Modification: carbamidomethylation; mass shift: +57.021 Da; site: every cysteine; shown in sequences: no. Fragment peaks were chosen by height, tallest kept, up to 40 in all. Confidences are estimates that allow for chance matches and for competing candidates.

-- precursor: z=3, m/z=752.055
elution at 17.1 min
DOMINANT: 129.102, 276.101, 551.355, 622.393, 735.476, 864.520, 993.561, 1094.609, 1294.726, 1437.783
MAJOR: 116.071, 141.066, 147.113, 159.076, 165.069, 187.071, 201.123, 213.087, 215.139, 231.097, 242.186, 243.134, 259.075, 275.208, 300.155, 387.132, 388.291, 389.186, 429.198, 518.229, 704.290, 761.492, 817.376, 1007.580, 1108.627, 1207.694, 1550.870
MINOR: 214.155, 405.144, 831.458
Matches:
1) ADLEM(ox)QIE(me)SLTEELAYLKK	90%
Formula: C99H164N22O35S; Theoretical neutral mass: 2253.1450 Da; Bond coverage: 16 of 18; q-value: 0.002; Order not shown by the fragments: A1-D2, M5-Q6
Peak identities:
  129.102 y1-H2O
  147.113 y1
  159.076 a2
  187.071 b2
  201.123 int SL
  213.087 int E(me)S-H2O
  215.139 int LT
  231.097 int E(me)S
  242.186 int LK
  243.134 int LE
  275.208 y2
  276.101 int M(ox)Q
  300.155 b3
  387.132 int EM(ox)Q-H2O
  388.291 y3
  389.186 int M(ox)QI
  405.144 int EM(ox)Q
  429.198 b4
  518.229 int LEM(ox)Q
  551.355 y4
  622.393 y5
  704.290 b6
  735.476 y6
  817.376 b7
  831.458 y14-NH3^2
  864.520 y7
  993.561 y8
  1094.609 y9
  1207.694 y10
  1294.726 y11
  1437.783 y12
  1550.870 y13

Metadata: The digest was prepared with trypsin. Acquired on Orbitrap Exploris 240.